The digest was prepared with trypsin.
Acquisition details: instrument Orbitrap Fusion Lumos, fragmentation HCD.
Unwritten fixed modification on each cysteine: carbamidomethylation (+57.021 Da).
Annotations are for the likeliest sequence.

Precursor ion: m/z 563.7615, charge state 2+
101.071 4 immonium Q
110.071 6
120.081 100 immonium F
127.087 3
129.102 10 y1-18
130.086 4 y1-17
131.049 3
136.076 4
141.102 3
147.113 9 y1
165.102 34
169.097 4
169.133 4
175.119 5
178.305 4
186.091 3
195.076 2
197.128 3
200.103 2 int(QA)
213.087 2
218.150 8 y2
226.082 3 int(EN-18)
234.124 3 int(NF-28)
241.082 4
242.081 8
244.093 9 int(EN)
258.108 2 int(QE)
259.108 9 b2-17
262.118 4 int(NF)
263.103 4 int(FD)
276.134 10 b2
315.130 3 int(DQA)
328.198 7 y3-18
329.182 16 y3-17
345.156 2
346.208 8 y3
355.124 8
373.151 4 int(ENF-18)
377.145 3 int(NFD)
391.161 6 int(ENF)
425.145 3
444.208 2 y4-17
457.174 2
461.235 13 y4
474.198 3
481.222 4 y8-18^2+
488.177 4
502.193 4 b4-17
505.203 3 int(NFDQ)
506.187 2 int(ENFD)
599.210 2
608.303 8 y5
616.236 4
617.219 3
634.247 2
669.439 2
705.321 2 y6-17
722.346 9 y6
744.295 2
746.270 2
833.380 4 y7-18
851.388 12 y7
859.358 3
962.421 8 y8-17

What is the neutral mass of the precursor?
It comes to 1125.508 Da, via (m/z − 1.00728) × 2.

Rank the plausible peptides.
1. FQENFDQAK (99%)

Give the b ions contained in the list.
b2.